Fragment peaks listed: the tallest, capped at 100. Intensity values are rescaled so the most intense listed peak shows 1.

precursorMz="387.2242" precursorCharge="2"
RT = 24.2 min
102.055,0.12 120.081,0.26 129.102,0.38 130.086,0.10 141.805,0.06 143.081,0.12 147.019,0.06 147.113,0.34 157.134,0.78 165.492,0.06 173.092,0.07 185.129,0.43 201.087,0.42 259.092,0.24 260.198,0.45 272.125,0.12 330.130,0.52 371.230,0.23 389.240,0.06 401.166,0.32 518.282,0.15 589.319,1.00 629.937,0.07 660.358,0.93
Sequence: LAAEELK
Reliability: 99%
Lower-ranked matches: nothing close
Modifications: none; Theoretical neutral mass: 772.4331 Da; Intensity explained: 93%; Protein's organism: Bacillus amyloliquefaciens
Assigned peaks: 147.113 y1 | 260.198 y2 | 389.240 y3 | 518.282 y4 | 589.319 y5 | 660.358 y6 | 185.129 b2 | 129.102 y1-H2O | 130.086 y1-NH3 | 371.230 y3-H2O | 157.134 a2 | 143.081 internal AA | 173.092 internal AE-CO | 201.087 internal AE | 259.092 internal EE | 272.125 internal AAE | 330.130 internal AEE | 401.166 internal AAEE | 102.055 E immonium

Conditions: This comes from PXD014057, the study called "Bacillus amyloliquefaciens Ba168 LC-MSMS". Species sampled: Bacillus amyloliquefaciens. Shotgun proteomic profiling of the secreted proteins of the biocontrol strain Bacillus amyloliquefaciens Ba168 to identify antimicrobial proteins active against apple blue mold (Penicillium expansum). A single culture supernatant protein sample was analysed; no comparative groups. Experimental condition: strain: Ba168 (CGMCC 6462); material: culture supernatant proteins; medium: inorganic nitrogen medium (glucose, ammonium sulfate); time: 72 h; extract: ammonium sulfate precipitate, tryptic digest. Enzyme: trypsin. Run on Q Exactive.